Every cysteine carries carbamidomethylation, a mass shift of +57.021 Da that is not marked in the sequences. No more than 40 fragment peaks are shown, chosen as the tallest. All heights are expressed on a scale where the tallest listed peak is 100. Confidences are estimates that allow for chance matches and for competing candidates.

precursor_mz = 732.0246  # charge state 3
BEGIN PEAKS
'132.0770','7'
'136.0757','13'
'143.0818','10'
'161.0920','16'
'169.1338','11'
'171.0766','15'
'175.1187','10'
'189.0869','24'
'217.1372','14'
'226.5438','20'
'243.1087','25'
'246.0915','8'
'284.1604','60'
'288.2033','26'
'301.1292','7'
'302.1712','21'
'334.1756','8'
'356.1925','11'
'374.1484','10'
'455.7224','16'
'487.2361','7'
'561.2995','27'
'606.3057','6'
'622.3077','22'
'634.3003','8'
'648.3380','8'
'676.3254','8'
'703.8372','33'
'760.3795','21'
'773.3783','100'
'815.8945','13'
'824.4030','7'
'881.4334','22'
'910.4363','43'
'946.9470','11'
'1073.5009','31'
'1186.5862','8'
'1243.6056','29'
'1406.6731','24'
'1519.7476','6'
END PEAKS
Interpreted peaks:
- 175.1187: y(1) +R
- 288.2033: y(2) +I
- 561.2995: y(5) +SGE
- 676.3254: y(6) +D
- 773.3783: y(7) +P
- 910.4363: y(8) +H
- 455.7224: y(8)^2
- 1073.5009: y(9) +Y
- 1186.5862: y(10) +L
- 1243.6056: y(11) +G
- 622.3077: y(11)^2
- 1406.6731: y(12) +Y
- 703.8372: y(12)^2
- 1519.7476: y(13) +L
- 760.3795: y(13)^2
- 824.4030: y(14)^2 +Q
- 881.4334: y(15)^2 +N
- 946.9470: y(16)^2 +M
- 189.0869: b(2) +ST
- 302.1712: b(3) +L
- 815.8945: y(14)-17^2
- 171.0766: b(2)-18
- 284.1604: b(3)-18
- 161.0920: a(2)
- 243.1087: internal NQ
- 246.0915: internal MN
- 301.1292: internal YH
- 334.1756: internal LYG
- 356.1925: internal NQL
- 374.1484: internal MNQ
- 487.2361: internal LMNQ
- 136.0757: Imm-Y
Top hit: STLMNQLYGLYHPDSGEIR
Confidence: 99%
Other possibilities: n/a
Molecular formula: C96H148N26O31S; Theoretical neutral mass: 2193.0525 Da

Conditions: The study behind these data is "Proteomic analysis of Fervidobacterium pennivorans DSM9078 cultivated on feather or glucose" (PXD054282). Species: Fervidobacterium pennivorans DSM 9078. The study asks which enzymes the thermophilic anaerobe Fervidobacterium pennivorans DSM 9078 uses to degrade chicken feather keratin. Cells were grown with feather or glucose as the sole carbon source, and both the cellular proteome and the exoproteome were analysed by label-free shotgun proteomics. Conditions of this sample: strain: DSM 9078; genome: CP003260. Digest: trypsin. MS instrument: Orbitrap Exploris 480.